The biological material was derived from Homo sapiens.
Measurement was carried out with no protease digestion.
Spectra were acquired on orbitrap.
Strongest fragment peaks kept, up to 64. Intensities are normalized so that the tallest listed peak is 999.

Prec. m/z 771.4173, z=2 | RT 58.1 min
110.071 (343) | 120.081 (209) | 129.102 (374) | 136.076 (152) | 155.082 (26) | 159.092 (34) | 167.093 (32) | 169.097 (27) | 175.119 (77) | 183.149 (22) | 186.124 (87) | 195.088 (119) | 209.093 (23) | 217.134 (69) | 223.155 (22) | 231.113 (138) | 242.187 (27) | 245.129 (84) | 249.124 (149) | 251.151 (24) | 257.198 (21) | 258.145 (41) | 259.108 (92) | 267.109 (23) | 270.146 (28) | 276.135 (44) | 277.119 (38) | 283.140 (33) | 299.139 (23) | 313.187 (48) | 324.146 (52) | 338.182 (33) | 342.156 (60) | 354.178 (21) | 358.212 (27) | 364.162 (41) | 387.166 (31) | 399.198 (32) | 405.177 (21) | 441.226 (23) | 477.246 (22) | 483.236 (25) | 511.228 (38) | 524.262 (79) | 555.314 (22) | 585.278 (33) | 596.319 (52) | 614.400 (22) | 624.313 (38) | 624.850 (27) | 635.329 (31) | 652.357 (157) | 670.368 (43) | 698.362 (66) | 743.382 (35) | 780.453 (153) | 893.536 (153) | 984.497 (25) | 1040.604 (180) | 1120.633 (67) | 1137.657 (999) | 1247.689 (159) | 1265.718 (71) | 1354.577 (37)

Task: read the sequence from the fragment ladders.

Precursor record: m/z 771.4173 | charge 2+ | neutral mass 1540.820 Da.

From a start of water plus a proton (19.018), the y ions read from the C-terminal end:
y1 175.119: +156.101 = R
y2 338.182: +163.063 = Y
y3 524.262: +186.080 = W
y4 652.357: +128.095 = K
y5 780.453: +128.096 = K
y6 893.536: +113.083 = L/I
y7 1040.604: +147.068 = F
y8 1137.657: +97.053 = P
y9 1265.718: +128.061 = Q
Last y -> MH+ (whole peptide): 276.11 = a gap that may be E + F (this step gives no order)

For the b series, read from the N-terminus and start from a proton (1.007):
b2 277.119: +276.112 = a gap that may be E + F (this step gives no order)
b3 405.177: +128.058 = Q

Result: [gap 276.112]QPFLKKWYR, incomplete where a mass is shown. I and L are not distinguished.

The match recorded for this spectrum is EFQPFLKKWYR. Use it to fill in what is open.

276.112: EF, 276.111 by calculation
Its calculated mass is 1540.819 Da, and the precursor gives 1540.820.

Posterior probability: 0.99
Peak identities: 175.119 is y1, 338.182 is y2, 524.262 is y3, 652.357 is y4, 780.453 is y5, 893.536 is y6, 1040.604 is y7, 1137.657 is y8, 1265.718 is y9, 277.119 is b2, 405.177 is b3, 635.329 is y4-NH3, 1120.633 is y8-NH3, 624.850 is y9-NH3(2+), 259.108 is b2-H2O, 387.166 is b3-H2O, 249.124 is a2, 217.134 is int PF-CO, 242.187 is int LK, 245.129 is int PF, 257.198 is int KK, 276.135 is int FQ, 358.212 is int PFL, 614.400 is int PFLKK, 120.081 is Imm-F, 136.076 is Imm-Y, 159.092 is Imm-W